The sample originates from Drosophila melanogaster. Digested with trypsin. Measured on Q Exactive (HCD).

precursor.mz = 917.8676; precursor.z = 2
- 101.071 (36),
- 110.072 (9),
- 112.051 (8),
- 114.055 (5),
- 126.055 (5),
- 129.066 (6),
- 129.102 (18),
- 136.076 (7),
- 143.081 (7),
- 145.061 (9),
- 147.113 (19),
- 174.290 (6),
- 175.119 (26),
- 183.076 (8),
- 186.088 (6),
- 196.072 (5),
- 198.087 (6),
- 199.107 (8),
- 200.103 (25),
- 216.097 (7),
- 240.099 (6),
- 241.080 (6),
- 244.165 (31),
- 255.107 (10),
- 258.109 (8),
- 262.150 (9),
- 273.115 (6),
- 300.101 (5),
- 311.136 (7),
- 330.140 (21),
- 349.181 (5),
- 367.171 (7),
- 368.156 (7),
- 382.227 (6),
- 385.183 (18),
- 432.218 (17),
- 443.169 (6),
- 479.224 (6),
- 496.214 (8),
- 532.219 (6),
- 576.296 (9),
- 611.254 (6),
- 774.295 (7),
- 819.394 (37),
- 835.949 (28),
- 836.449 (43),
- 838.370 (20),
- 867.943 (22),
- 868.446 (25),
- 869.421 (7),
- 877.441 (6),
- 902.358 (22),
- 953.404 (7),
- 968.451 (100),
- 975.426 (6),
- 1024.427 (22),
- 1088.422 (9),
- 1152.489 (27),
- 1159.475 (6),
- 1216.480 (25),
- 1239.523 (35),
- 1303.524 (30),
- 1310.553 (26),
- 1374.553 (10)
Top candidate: GSQGMASGAADQYDM[+15.9949]SSR (confident, 99%)
Mods: oxidation on M15
Protein match: Signal recognition particle subunit SRP72 (Srp72, Q5BHY9)
Organism: Drosophila melanogaster
Order not shown by the fragments: G1-S2, A10-D11
Fragment annotation:
ion	m/z
y1	175.119
y2	262.150
y3	349.181
y4	496.214
y5	611.254
y6	774.295
y7	902.358
y9	1088.422
y10	1159.475
y11	1216.480
y12	1303.524
y13	1374.553
b2	145.061
b3	273.115
b4	330.140
b6	532.219
y4-CH4SO	432.218
y7-CH4SO	838.370
y9-CH4SO	1024.427
y11-CH4SO	1152.489
y12-CH4SO	1239.523
y13-CH4SO	1310.553
b3-H2O	255.107
b5-H2O	443.169
internal ASG-H2O	198.087
internal GAA	200.103
internal ASG	216.097
internal AAD	258.109
immonium Q	101.071
immonium Y	136.076